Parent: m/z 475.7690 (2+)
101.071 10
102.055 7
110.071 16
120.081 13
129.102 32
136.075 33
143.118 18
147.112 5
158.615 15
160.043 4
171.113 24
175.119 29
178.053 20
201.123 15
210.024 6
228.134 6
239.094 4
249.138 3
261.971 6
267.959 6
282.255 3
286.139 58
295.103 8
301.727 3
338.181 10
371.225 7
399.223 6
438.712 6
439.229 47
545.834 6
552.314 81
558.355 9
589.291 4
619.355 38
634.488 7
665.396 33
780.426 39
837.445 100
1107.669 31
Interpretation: LGDIITYR 0.99
Modifications: none
Theoretical neutral mass: 949.5233 Da
Cleavages seen: 7 of 7
Protein match: Peptidase B (pepB, P58473)
Location: 259-266
Species: Escherichia coli
Annotation:
y1 175.119
y2 338.181
y3 439.229
y4 552.314
y5 665.396
y6 780.426
y7 837.445
b2 171.113
b3 286.139
b4 399.223
a2 143.118
Y immonium 136.075

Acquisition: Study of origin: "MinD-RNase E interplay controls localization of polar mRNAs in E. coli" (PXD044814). Sample: Escherichia coli. Minicells purified and lysed; anti-GFP pull-down of MS2-GFP-bound mRNA-protein complexes; on-bead trypsin digestion, C18 stage tips; nano-UPLC (Easy-nLC1000) 240-min gradient on Q Exactive Plus, HCD; MaxQuant/Perseus analysis. Recorded for this sample: strain: chi1488 (minicell-producing); material: minicells (cell poles); extract: anti-GFP pull-down of MS2-GFP-bound RNA, on-bead tryptic digest. Proteins were cut into peptides with trypsin. MS/MS acquired on Q Exactive Plus. Where isotope peaks gave a fragment's charge, it was converted to its singly charged m/z.